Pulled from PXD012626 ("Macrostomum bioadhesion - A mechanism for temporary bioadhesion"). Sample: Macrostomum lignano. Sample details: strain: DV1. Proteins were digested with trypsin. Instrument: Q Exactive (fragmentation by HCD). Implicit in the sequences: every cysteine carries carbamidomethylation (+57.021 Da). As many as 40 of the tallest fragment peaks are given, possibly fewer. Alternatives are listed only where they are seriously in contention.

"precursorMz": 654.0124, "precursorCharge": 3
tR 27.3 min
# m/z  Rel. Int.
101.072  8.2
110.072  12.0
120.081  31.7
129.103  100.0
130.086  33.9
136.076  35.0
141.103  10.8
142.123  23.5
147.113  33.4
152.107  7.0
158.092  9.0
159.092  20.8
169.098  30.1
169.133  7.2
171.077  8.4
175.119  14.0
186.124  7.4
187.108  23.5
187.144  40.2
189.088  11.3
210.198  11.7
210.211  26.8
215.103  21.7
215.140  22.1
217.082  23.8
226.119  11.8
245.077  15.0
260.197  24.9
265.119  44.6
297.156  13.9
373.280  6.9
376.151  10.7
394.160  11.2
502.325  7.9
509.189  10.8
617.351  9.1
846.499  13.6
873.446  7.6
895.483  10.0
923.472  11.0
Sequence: ITDENKDNALTKDEILK
Probability: 90%
Chemical formula: C83H142N22O32; Theoretical neutral mass: 1959.0161 Da; Backbone bonds with an ion: 7 of 16; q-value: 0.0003; Observed mass: 1959.015 Da
Peak annotations:
mz,ion
129.103,y1-H2O
130.086,y1-NH3
147.113,y1
187.144,y3^2+
215.140,b2
260.197,y2
373.280,y3
502.325,y4
617.351,y5
846.499,y7
873.446,y15^2+